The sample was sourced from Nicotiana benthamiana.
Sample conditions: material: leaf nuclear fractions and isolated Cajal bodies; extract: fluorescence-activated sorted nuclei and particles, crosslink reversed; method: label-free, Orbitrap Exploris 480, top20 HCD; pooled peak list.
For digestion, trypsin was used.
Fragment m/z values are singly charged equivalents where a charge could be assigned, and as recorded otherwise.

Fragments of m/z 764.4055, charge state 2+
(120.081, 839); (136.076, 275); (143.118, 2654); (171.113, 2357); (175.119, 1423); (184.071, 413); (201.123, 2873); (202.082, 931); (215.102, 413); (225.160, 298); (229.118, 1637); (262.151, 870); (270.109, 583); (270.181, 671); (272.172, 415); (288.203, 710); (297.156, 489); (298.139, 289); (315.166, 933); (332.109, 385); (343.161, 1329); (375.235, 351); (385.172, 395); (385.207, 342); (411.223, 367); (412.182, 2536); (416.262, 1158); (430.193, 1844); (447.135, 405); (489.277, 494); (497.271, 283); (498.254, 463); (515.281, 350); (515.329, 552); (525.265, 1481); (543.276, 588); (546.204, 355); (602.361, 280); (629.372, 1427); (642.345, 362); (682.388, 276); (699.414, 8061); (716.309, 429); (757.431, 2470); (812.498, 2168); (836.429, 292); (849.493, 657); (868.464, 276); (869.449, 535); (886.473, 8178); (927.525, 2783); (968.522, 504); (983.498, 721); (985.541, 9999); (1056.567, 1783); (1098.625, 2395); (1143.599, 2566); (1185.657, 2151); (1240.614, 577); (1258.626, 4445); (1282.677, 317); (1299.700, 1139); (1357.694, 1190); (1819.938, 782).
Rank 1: DINSLVEQNVQLR
Match confidence: 90%
Modifications: none; Calculated mass: 1526.8053 Da; Precursor mass error: -5.8 ppm; Share of listed intensity explained: 55%; Precursor neutral mass: 1526.796 Da; Order taken from the database: D1-I2
Ion assignments:
* 175.119 = y1+
* 184.071 = internal-NS-H2O
* 201.123 = a2+
* 202.082 = internal-NS
* 229.118 = b2+
* 288.203 = y2+
* 315.166 = a3+
* 343.161 = b3+
* 412.182 = b4-H2O+
* 416.262 = y3+
* 430.193 = b4+
* 515.281 = a5+
* 515.329 = y4+
* 525.265 = b5-H2O+
* 543.276 = b5+
* 629.372 = y5+
* 642.345 = b6+
* 757.431 = y6+
* 868.464 = y7-H2O+
* 869.449 = y7-NH3+
* 886.473 = y7+
* 968.522 = y8-NH3+
* 985.541 = y8+
* 1098.625 = y9+
* 1185.657 = y10+
* 1240.614 = b11+
* 1282.677 = y11-NH3+
* 1299.700 = y11+